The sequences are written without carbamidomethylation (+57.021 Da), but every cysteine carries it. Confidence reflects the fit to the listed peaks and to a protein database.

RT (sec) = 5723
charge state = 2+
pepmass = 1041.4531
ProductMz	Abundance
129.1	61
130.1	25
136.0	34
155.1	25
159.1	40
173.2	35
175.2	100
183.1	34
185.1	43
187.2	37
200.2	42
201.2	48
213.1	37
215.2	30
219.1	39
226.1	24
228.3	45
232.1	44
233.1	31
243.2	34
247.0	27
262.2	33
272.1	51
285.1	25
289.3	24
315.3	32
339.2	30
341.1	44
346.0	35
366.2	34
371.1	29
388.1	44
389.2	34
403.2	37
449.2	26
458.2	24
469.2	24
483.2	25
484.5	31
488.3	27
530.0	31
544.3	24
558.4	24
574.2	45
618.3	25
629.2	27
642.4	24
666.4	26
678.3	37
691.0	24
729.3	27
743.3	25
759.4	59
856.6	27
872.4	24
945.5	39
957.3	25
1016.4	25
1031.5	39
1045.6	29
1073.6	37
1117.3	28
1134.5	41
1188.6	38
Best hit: EIAM(+15.99)NMGMDGAWGQWVNR, 0.55; alternatively EIAMNM(+15.99)GMDGAWGQWVNR, 0.25; alternatively EIAMNMGM(+15.99)DGAWGQWVNR, 0.20
These differ only in where the modification sits.
Protein: Acyl-acyl-carrier protein desaturase DesA1 (des, I7FL78) | Protein positions: 86-103 | Protein's organism: Mycolicibacterium smegmatis
Peak annotations under the best match: 159.1 -> immonium W, 175.2 -> y1, 215.2 -> a2, 243.2 -> b2, 289.3 -> y2, 388.1 -> y3, 558.4 -> b5-17, 574.2 -> y4, 759.4 -> y6, 945.5 -> y7, 1016.4 -> y8, 1073.6 -> y9, 1188.6 -> y10

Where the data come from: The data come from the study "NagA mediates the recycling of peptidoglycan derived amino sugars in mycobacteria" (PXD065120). The biological material was derived from Mycolicibacterium smegmatis. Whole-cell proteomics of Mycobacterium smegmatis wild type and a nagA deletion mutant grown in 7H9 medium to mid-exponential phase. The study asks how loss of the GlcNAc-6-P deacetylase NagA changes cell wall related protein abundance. Sample details: material: whole cells; medium: Middlebrook 7H9; time: mid-exponential phase (OD600 0.8); genotype: wild type. The protein sample was treated with trypsin for digestion. Instrument for these spectra: Orbitrap Fusion. Expect fragment mass errors of up to 0.5 m/z.